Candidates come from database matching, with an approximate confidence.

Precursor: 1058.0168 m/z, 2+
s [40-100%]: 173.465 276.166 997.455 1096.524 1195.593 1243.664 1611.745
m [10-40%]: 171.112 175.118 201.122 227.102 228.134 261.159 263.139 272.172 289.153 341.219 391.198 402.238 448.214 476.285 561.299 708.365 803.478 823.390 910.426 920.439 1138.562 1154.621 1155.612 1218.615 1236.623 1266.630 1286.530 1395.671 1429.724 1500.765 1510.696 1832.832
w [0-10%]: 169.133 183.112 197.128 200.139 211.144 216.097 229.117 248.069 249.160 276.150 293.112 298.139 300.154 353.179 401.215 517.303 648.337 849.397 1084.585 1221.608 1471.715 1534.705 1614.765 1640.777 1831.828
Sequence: GILGYTDEAVVSSDFLGDTR - near certain, 99%
Modified residues: none; Theoretical neutral mass: 2114.0168 Da; Mass error: +1.1 ppm; Intensity explained: 54%; Bonds covered: 17 of 19; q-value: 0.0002; Neutral mass: 2114.019 Da
Marked peaks:
171.112: b2
175.118: y1
261.159: FL internal
276.166: y2
300.154: EAV internal
341.219: b4
448.214: y4
561.299: y5
708.365: y6
823.390: y7
849.397: b8
910.426: y8
920.439: b9
997.455: y9
1096.524: y10
1195.593: y11
1266.630: y12
1395.671: y13
1510.696: y14
1611.745: y15
1831.828: y17
1832.832: y17 13C

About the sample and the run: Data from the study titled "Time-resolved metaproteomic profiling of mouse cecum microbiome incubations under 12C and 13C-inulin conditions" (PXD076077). Cecal microbial cells incubated anaerobically at 37 °C in 10-fold diluted Gifu medium with 4 g/l inulin or U-13C-inulin; proteins trypsin-digested; label-free DDA LC-MS/MS on Orbitrap Fusion. The enzyme used for digestion was trypsin. Tandem mass spectra were obtained on Orbitrap Fusion by means of HCD fragmentation.